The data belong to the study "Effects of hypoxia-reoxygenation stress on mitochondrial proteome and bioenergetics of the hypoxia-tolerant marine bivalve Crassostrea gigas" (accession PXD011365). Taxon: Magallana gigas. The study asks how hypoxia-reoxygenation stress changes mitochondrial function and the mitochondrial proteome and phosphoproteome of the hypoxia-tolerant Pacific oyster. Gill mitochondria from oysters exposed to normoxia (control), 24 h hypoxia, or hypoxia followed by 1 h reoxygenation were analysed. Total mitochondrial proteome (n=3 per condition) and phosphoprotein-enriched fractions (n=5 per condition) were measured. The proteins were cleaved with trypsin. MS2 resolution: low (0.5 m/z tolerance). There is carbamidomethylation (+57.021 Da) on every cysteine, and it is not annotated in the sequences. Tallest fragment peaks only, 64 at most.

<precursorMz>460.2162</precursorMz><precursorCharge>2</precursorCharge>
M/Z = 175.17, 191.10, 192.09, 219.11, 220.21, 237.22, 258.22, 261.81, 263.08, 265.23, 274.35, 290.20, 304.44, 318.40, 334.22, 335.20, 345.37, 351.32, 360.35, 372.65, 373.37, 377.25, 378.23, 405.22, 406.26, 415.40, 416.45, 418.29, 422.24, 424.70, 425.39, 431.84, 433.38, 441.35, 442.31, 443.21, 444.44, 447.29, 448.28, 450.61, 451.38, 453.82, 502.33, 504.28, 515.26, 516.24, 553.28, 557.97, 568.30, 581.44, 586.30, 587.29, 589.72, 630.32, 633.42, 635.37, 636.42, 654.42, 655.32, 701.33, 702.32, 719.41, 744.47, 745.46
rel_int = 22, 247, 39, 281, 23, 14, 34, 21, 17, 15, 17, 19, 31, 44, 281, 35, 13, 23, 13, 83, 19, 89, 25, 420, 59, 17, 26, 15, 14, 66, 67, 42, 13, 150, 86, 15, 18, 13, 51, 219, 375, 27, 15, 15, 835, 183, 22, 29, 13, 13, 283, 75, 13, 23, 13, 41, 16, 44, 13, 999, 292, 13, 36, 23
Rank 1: AFDAPQDR
Est. probability: 99%
Could also be: n/a
Elemental formula: C39H58N12O14
Error: -1.8 ppm
Explained intensity: 74%
Bond coverage: 6 of 7
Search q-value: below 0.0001
Protein: Uncharacterized protein (CGI_10004799, K1PQA1)
Protein positions: 142-149
Stretches of unproven order: P5-Q6
Peak labels:
- y1, 175.17
- a2, 191.10
- b2, 219.11
- y4++, 258.22
- b3, 334.22
- y6++, 351.32
- b4, 405.22
- b4 M+1, 406.26
- y7++, 424.70
- prec-H2O++, 451.38
- y4, 515.26
- y4 M+1, 516.24
- y5, 586.30
- y5 M+1, 587.29
- b6, 630.32
- y6, 701.33
- y6 M+1, 702.32